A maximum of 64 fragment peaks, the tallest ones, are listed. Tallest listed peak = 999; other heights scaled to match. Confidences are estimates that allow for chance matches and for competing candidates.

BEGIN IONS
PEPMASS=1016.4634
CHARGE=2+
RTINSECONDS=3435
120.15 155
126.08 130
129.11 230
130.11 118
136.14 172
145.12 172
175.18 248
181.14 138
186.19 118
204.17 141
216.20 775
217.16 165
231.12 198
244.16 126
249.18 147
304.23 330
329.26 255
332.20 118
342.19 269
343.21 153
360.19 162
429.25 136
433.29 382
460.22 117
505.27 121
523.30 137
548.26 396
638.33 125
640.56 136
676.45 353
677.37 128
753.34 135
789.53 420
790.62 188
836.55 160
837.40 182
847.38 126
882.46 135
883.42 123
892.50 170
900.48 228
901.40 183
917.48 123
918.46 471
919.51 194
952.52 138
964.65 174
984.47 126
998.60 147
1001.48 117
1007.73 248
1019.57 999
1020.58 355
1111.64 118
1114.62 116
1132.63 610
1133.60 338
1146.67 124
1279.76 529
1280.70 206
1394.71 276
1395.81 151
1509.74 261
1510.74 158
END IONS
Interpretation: SGSQYDDFLTELKDEER 99%
Molecular formula: C86H130N22O35; Monoisotopic mass: 2030.9069 Da; Explained intensity: 66%; Cleavages seen: 14 of 16; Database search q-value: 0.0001; Measured neutral mass: 2030.912 Da
Assignments: y8 = 1019.57, y9 = 1132.63, y10 = 1279.76, y7 = 918.46, y6 = 789.53, y4 = 548.26, y3 = 433.29, y8 13C = 1020.58, y5 = 676.45, y9 13C = 1133.60, y2 = 304.23, y11 = 1394.71, b4-H2O = 342.19, y12 = 1509.74, y1 = 175.18, prec-H2O++ = 1007.73, b8 or y7-H2O = 900.48, y10 13C = 1280.70, y7 13C = 919.51, y6 13C = 790.62, b2 = 145.12, imm(Y) = 136.14, b4 = 360.19, y12 13C = 1510.74, imm(F) = 120.15, y11 13C = 1395.81, a3 = 204.17, b5 = 523.30, y10++ = 640.56, b8-H2O = 882.46, b7 = 753.34, y5 13C = 677.37, b6 = 638.33, b5-H2O = 505.27, a4 = 332.20, b10 or y9-H2O = 1114.62

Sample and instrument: The sample originates from Exaiptasia diaphana. The sample: material: host tissue fraction (symbionts removed). The proteins were cleaved with trypsin. How were the spectra acquired? On Orbitrap Fusion Lumos, using HCD. Fragment masses are of low resolution, good to about 0.5 m/z.